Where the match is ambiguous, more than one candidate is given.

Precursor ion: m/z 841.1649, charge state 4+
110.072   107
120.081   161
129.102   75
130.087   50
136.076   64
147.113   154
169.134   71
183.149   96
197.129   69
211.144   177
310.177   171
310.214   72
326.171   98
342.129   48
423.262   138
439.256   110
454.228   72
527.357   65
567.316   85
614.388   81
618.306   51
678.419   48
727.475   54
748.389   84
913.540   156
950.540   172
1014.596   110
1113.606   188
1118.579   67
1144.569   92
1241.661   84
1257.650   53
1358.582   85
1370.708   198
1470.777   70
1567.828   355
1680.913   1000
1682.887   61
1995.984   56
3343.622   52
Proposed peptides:
- EMASHVDRPVIMPMSNPTHLAEAVPEDLFK 60%
- something else 40%
Observed mass: 3360.630 Da
Assigned peaks:
y1	147.113
y5²⁺	326.171
y6	748.389
y10	1118.579
y18	1995.984
y1-H2O	129.102
y1-NH3	130.087
imm H	110.072
imm F	120.081

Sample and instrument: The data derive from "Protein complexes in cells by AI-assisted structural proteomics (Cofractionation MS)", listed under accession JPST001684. Sampled organism(s): Bacillus subtilis subsp. subtilis str. 168. Sample conditions: strain: 168. Digestion enzyme: trypsin. The measurements were made on Q Exactive.